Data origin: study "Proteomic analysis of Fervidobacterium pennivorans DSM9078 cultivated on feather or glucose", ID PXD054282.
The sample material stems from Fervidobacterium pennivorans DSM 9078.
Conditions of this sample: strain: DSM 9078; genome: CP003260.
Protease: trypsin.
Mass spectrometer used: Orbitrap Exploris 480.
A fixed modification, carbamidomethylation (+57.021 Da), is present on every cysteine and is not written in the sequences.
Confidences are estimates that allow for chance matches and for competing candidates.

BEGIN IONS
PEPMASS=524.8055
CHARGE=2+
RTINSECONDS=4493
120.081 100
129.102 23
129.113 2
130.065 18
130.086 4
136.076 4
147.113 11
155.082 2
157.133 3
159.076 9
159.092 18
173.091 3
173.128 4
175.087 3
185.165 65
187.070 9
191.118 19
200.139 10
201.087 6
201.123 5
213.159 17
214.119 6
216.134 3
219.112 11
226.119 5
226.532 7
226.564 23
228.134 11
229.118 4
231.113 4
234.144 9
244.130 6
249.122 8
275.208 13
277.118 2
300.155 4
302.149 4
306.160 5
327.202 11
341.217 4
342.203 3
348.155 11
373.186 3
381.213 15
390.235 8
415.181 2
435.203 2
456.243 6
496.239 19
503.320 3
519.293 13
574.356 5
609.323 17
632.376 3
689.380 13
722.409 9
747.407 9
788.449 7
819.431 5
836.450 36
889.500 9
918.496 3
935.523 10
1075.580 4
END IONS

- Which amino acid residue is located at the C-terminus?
  K, lysine.

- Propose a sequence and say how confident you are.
  IVNLIDFSK
Chance of being right: 99%

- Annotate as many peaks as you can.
  147.113 [y1], 234.144 [y2], 381.213 [y3], 496.239 [y4], 609.323 [y5], 722.409 [y6], 836.450 [y7], 935.523 [y8], 213.159 [b2], 327.202 [b3], 129.102 [y1-H2O], 130.086 [y1-NH3], 216.134 [y2-H2O], 918.496 [y8-NH3], 185.165 [a2], 200.139 [int. NL-CO], 201.123 [int. ID-CO], 214.119 [int. VN], 228.134 [int. NL], 229.118 [int. ID], 341.217 [int. NLI], 342.203 [int. LID], 456.243 [int. NLID], 120.081 [imm F]

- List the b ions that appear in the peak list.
  b2 and b3.

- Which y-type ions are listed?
  y1, y2, y3, y4, y5, y6, y7 and y8.

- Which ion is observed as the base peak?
  m/z 120.081 is due to imm F, that is, the immonium ion of phenylalanine.

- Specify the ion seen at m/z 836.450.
  The ion observed at m/z 836.450 is y7. It represents the last 7 residues (NLIDFSK), charge 1+.